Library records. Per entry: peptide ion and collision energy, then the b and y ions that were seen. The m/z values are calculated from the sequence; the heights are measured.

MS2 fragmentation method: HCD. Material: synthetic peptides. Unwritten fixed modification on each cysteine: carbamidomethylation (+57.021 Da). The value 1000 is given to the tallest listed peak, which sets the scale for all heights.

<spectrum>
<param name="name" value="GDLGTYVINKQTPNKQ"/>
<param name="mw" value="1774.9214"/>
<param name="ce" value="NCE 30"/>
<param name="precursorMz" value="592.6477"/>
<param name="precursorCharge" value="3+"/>
<peak_mz>147.076 173.056 195.111 243.637 275.171 286.140 343.161 389.214 422.238 444.209 479.259 486.267 535.801 585.336 587.315 607.272 666.867 715.373 717.391 745.902 802.444 843.468 957.511 1070.595 1169.664</peak_mz>
<intensity>130 210 20 40 110 150 70 60 30 60 70 400 160 270 200 10 300 80 300 1000 220 80 150 150 40</intensity>
<ion>"y1" "b2" "y3++" "y4++" "y2" "b3" "b4" "y3" "y7++" "b5" "y8++" "y4" "y9++" "y10++" "y5" "b6" "y11++" "y6" "y12++" "y13++" "y14++" "y7" "y8" "y9" "y10"</ion>
</spectrum>

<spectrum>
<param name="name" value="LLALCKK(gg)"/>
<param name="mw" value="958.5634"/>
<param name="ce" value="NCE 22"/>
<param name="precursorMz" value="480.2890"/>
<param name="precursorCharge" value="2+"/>
<peak_mz>227.175 261.156 298.213 367.205 389.251 411.297 423.747 549.281 662.365 733.403 846.487</peak_mz>
<intensity>470 30 190 140 30 40 110 230 220 1000 70</intensity>
<ion>"b2" "y1" "b3" "y5++" "y2" "b4" "y6++" "y3" "y4" "y5" "y6"</ion>
</spectrum>

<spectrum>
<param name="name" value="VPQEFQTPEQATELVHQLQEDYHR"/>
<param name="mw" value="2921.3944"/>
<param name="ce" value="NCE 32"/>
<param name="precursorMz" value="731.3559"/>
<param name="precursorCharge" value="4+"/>
<peak_mz>175.119 197.128 238.124 295.638 312.178 325.187 360.159 424.188 442.218 454.230 475.241 480.730 544.760 556.609 590.268 601.298 613.289 662.823 665.989 698.340 719.365 729.357 732.022 783.887 830.404 834.410 847.369 869.929 917.952 927.457 933.958 960.453 981.981 998.480 1047.006 1056.500 1088.512 1097.530 1184.558 1225.571 1255.595 1324.639 1356.643 1437.723 1566.766 1667.814</peak_mz>
<intensity>380 130 30 10 150 100 40 20 20 380 640 20 60 50 250 450 900 290 20 570 400 780 60 400 920 1000 390 960 20 20 440 430 80 200 390 220 390 30 30 470 20 120 10 30 20 10</intensity>
<ion>"y1" "b2" "y3++" "y4++" "y2" "b3" "y5++" "y6++" "y10+++" "b4" "y3" "y7++" "y8++" "y13+++" "y4" "b5" "y9++" "y10++" "y16+++" "y17+++" "y11++" "b6" "y18+++" "y12++" "b7" "y13++" "y6" "y14++" "b16++" "b8" "y15++" "y7" "b17++" "y16++" "y17++" "b9" "y8" "y18++" "b10" "y9" "b11" "y10" "b12" "y11" "y12" "y13"</ion>
</spectrum>

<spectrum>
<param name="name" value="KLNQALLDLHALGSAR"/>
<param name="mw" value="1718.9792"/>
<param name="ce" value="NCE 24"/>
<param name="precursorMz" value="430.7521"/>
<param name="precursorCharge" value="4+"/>
<peak_mz>242.648 278.166 356.198 390.210 412.741 470.254 484.288 503.294 526.796 555.325 574.331 583.338 618.857 668.409 711.390</peak_mz>
<intensity>100 100 250 100 250 450 250 150 1000 350 250 550 50 100 100</intensity>
<ion>"b4++" "b5++" "y7++" "y4" "y8++" "y9++" "b4" "y5" "y10++" "b5" "y6" "y11++" "y12++" "b6" "y7"</ion>
</spectrum>

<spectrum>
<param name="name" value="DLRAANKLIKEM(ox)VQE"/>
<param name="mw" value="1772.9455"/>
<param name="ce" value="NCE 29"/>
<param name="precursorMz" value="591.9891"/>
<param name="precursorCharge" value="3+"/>
<peak_mz>148.060 229.118 276.119 375.187 385.219 441.761 456.257 498.303 527.294 562.351 626.872 641.337 651.265 700.390 749.924 769.432 779.360 813.953 882.516 892.444 995.600 1005.529</peak_mz>
<intensity>561 45 288 30 182 651 45 424 151 121 106 333 15 409 1000 439 167 379 61 273 106 91</intensity>
<ion>"y1" "b2" "y2" "y3" "b3" "b8++" "b4" "b9++" "b5" "b10++" "b11++" "b6" "y5" "b12++" "b13++" "b7" "y6" "b14++" "b8" "y7" "b9" "y8"</ion>
</spectrum>

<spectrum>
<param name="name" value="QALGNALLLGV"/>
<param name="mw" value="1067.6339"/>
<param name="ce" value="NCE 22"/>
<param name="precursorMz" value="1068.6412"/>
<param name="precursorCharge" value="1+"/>
<peak_mz>313.187 401.276 484.251 514.360 555.289 585.397 668.373 699.440 756.461 781.457 869.545 894.541 951.562</peak_mz>
<intensity>21 21 65 43 183 32 409 21 86 709 108 1000 237</intensity>
<ion>"b3" "y4" "b5" "y5" "b6" "y6" "b7" "y7" "y8" "b8" "y9" "b9" "b10"</ion>
</spectrum>

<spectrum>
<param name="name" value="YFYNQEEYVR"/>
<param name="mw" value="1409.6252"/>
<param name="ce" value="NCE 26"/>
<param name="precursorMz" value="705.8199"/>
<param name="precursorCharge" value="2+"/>
<peak_mz>175.119 274.187 311.139 412.201 437.251 469.222 474.202 550.754 566.293 588.245 624.288 695.336 716.304 823.394 937.437 974.389 1100.501 1247.569</peak_mz>
<intensity>180 110 1000 20 170 40 110 250 180 50 130 290 30 240 480 10 840 80</intensity>
<ion>"y1" "y2" "b2" "y6++" "y3" "y7++" "b3" "y8++" "y4" "b4" "y9++" "y5" "b5" "y6" "y7" "b7" "y8" "y9"</ion>
</spectrum>

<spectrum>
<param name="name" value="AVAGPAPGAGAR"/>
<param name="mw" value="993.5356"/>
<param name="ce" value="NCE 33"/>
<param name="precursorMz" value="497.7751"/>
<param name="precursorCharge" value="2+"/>
<peak_mz>171.113 175.119 242.150 264.648 299.171 300.167 303.178 348.693 374.215 377.204 412.722 431.236 467.261 528.289 599.326 696.379 753.400 824.437</peak_mz>
<intensity>440 40 90 330 60 30 20 230 20 90 20 60 30 1000 130 480 420 610</intensity>
<ion>"b2" "y1" "b3" "y6++" "b4" "y7++" "y3" "y8++" "y4" "y9++" "y10++" "y5" "b6" "y6" "y7" "y8" "y9" "y10"</ion>
</spectrum>

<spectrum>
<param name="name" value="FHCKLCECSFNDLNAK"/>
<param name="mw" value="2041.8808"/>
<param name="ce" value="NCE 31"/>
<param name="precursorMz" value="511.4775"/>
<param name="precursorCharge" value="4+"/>
<peak_mz>147.113 218.150 285.135 332.193 337.677 423.691 445.165 445.277 488.212 534.743 560.304 568.228 573.260 611.744 674.347 686.344 799.813 821.415 846.375 975.418</peak_mz>
<intensity>280 300 580 700 20 80 130 490 230 20 770 230 20 510 1000 60 30 50 30 50</intensity>
<ion>"y1" "y2" "b2" "y3" "y6++" "b6++" "b3" "y4" "b7++" "y9++" "y5" "b8++" "b4" "b9++" "y6" "b5" "b12++" "y7" "b6" "b7"</ion>
</spectrum>

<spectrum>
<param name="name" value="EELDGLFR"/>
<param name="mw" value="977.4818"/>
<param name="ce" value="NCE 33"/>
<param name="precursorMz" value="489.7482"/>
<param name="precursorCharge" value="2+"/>
<peak_mz>175.119 259.092 322.187 435.271 492.293 607.320 720.404 849.446</peak_mz>
<intensity>160 180 300 80 960 1000 540 60</intensity>
<ion>"y1" "b2" "y2" "y3" "y4" "y5" "y6" "y7"</ion>
</spectrum>

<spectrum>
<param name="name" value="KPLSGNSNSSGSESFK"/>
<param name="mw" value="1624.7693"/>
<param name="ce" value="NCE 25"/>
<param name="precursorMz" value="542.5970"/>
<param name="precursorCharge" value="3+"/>
<peak_mz>147.113 226.155 294.181 299.148 327.658 339.239 342.687 371.174 381.213 399.709 414.690 426.271 443.225 483.293 510.256 515.228 597.336 654.309 684.367 740.339 741.341 749.344 798.410 828.373 885.442 942.416</peak_mz>
<intensity>60 50 40 20 30 100 60 90 80 120 100 40 240 40 80 30 170 1000 250 90 710 20 220 430 80 50</intensity>
<ion>"y1" "b2" "y2" "y5++" "y6++" "b3" "b7++" "y7++" "y3" "b8++" "y8++" "b4" "b9++" "b5" "y4" "y10++" "b6" "y6" "b7" "b15++" "y7" "y15++" "b8" "y8" "b9" "y9"</ion>
</spectrum>

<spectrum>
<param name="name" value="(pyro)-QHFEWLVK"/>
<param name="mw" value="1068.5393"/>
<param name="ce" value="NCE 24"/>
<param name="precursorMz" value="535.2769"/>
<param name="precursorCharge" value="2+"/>
<peak_mz>147.113 246.181 249.098 359.265 396.167 412.690 462.224 479.761 525.209 545.345 674.387 711.289 821.456 824.373 923.441</peak_mz>
<intensity>440 260 1000 190 340 10 20 40 380 340 420 320 840 430 190</intensity>
<ion>"y1" "y2" "b2" "y3" "b3" "b6++" "b7++" "y7++" "b4" "y4" "y5" "b5" "y6" "b6" "b7"</ion>
</spectrum>